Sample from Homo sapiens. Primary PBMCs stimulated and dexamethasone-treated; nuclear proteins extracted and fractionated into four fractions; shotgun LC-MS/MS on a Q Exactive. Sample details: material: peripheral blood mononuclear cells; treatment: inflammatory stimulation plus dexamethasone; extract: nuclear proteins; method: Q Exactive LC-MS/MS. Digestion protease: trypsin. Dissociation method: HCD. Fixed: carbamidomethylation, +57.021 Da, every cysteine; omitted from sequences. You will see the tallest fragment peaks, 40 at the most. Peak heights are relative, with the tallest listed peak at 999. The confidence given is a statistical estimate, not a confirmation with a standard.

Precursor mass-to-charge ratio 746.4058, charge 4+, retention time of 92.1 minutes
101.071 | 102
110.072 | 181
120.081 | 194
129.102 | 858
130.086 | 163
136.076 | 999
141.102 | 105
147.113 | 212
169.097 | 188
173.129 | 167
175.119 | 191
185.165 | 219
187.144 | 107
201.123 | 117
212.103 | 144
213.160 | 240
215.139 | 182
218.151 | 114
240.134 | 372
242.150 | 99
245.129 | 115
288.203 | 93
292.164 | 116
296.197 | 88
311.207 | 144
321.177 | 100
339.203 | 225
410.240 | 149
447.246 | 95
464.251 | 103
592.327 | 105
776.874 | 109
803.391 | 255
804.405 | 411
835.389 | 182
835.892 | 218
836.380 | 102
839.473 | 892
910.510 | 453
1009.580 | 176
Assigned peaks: 147.113 y1, 321.177 y3, 592.327 y6, 804.405 y8, 129.102 y1-H2O, 130.086 y1-NH3, 101.071 imm. Q, 110.072 imm. H, 136.076 imm. Y
Candidates, best first:
1. GRKESYSIYVYKVLKQVHPDTGISSK, tentative, 60%
2. something else, tentative, 40%
Observed mass: 2981.594 Da